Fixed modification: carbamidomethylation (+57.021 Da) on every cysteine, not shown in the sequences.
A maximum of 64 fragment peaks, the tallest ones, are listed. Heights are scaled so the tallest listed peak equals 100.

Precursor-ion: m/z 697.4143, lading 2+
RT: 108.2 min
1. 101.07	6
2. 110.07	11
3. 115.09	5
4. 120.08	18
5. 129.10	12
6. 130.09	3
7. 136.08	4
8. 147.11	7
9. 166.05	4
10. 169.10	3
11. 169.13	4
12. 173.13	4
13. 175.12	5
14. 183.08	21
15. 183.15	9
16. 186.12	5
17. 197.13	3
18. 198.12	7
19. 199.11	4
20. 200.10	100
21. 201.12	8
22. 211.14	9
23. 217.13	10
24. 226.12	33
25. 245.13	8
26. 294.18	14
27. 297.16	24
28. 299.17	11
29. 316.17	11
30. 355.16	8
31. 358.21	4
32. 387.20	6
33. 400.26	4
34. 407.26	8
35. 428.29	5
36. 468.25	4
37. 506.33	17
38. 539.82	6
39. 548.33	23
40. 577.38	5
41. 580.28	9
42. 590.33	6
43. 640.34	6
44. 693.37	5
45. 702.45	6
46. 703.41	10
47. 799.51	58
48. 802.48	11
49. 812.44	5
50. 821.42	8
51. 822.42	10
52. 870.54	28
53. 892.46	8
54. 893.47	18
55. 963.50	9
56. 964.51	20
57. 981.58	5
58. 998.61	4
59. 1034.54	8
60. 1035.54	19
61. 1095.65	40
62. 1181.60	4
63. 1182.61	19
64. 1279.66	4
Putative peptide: AQVPQAPPVLVFK (firm)
Theoretical neutral mass: 1392.8129 Da
Intensity explained: 61%
Protein: Aspartate aminotransferase, cytoplasmic (Got1, P05201)
Species: Mus musculus
Observed mass: 1392.814 Da
What each peak is:
- 101.07: immonium Q
- 120.08: immonium F
- 129.10: y1-H2O+
- 130.09: y1-NH3+
- 147.11: y1+
- 169.10: internal AP
- 169.13: internal VP-CO
- 183.08: b2-NH3+
- 197.13: internal VP
- 198.12: internal PQ-CO
- 200.10: b2+
- 226.12: internal PQ
- 294.18: y2+
- 297.16: internal PQA
- 299.17: b3+
- 400.26: y7++
- 407.26: internal PPVL
- 506.33: y4+
- 539.82: y10-NH3++
- 548.33: y10++
- 590.33: internal PQAPPV
- 702.45: y6+
- 799.51: y7+
- 870.54: y8+
- 981.58: y9-NH3+
- 998.61: y9+
- 1095.65: y10+

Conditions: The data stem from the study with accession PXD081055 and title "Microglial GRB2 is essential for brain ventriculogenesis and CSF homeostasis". Biological source: Mus musculus. Sample details: material: whole brain; genotype: microglia-specific Grb2 knockout (Cx3cr1-Cre Grb2 fl/fl); health: hydrocephalus. The sample was digested using trypsin. Fragmentation was carried out by HCD, with Q Exactive Plus as the instrument.